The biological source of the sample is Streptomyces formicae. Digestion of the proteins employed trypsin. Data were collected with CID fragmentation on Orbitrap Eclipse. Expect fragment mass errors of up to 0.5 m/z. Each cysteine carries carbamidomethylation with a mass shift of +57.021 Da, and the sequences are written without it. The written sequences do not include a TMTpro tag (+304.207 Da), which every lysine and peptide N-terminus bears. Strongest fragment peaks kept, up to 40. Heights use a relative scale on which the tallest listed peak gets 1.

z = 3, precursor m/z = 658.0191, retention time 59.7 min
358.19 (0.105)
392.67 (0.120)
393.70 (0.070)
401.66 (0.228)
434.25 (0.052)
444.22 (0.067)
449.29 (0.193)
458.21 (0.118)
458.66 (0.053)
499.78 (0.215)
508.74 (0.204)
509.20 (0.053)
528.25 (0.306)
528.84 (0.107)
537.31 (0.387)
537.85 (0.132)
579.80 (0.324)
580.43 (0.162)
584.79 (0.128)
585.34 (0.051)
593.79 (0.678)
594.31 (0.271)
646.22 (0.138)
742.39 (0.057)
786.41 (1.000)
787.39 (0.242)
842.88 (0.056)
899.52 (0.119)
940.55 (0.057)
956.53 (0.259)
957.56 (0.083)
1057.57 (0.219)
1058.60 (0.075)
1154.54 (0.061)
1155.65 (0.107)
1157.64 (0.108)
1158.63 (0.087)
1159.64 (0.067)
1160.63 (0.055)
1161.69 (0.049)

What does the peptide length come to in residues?
The peptide has 16 residues.

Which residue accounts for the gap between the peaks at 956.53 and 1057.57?
Delta = 101.04; match: threonine (T) (residue mass 101.05).

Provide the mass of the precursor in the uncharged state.
1971.035 Da; that is (m/z − 1.00728) times 3.

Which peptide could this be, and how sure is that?
ASHDSLTGLPNSAELR (firm)

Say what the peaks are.
358.19,b4++
401.66,b5++
458.21,b6++
508.74,b7++
528.25,b8-H2O++
537.31,b8++
584.79,b9-H2O++
593.79,b9++
786.41,y7
787.39,y7 13C
842.88,b14++
899.52,y8 or b15++
956.53,y9
957.56,y9 13C
1057.57,y10
1058.60,y10 13C